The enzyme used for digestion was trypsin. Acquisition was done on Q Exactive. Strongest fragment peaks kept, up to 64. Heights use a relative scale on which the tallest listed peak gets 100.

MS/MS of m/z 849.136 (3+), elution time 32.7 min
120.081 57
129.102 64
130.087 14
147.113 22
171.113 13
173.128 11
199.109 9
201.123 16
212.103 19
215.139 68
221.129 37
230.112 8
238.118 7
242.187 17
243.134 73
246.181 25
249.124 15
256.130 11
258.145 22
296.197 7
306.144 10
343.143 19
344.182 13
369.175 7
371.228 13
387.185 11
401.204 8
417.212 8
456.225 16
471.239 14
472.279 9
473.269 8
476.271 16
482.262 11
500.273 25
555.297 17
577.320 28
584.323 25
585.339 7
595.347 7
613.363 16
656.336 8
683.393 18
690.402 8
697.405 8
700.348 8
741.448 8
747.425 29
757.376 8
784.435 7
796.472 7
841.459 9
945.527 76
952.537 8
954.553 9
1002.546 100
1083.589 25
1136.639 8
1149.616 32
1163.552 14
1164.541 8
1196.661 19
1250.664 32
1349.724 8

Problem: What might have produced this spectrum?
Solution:
- IETGVLKPNMLVTFGPTGLTTEVK (secure, 99%)

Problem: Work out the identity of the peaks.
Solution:
m/z 120.081: F immonium
m/z 129.102: y(1)-H2O
m/z 130.087: y(1)-NH3
m/z 147.113: y(1)
m/z 171.113: internal GL
m/z 173.128: internal VT-CO
m/z 199.109: internal PT
m/z 201.123: internal VT
m/z 212.103: internal PN
m/z 215.139: a(2)
m/z 221.129: internal TF-CO
m/z 238.118: internal GPT-H2O
m/z 242.187: internal LK
m/z 243.134: b(2)
m/z 246.181: y(2)
m/z 249.124: internal TF
m/z 256.130: internal GPT
m/z 258.145: internal TGV
m/z 306.144: internal TFG
m/z 343.143: internal PNM
m/z 344.182: b(3)
m/z 371.228: b(7)(2+)
m/z 387.185: internal ETGV
m/z 401.204: b(4)
m/z 456.225: internal PNML
m/z 471.239: internal KPNM
m/z 472.279: a(5)
m/z 473.269: y(9)(2+)
m/z 476.271: y(4)
m/z 482.262: b(5)-H2O
m/z 500.273: b(5)
m/z 555.297: internal PNMLV
m/z 577.320: y(5)
m/z 595.347: b(6)-H2O
m/z 613.363: b(6)
m/z 690.402: y(6)
m/z 741.448: b(7)
m/z 747.425: y(7)
m/z 945.527: y(9)
m/z 952.537: b(9)
m/z 1002.546: y(10)
m/z 1083.589: b(10)
m/z 1149.616: y(11)
m/z 1196.661: b(11)
m/z 1250.664: y(12)
m/z 1349.724: y(13)

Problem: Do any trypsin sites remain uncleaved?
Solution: No.

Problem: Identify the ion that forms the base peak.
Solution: You are looking at y(10) at m/z 1002.546, which corresponds to the last 10 residues (GPTGLTTEVK), charge 1+.

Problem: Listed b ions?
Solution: b2, b3, b4, b5, b6, b7, b9, b10 and b11.

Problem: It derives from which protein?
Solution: Elongation factor 1-alpha (L7YGV0), residues 255 to 278.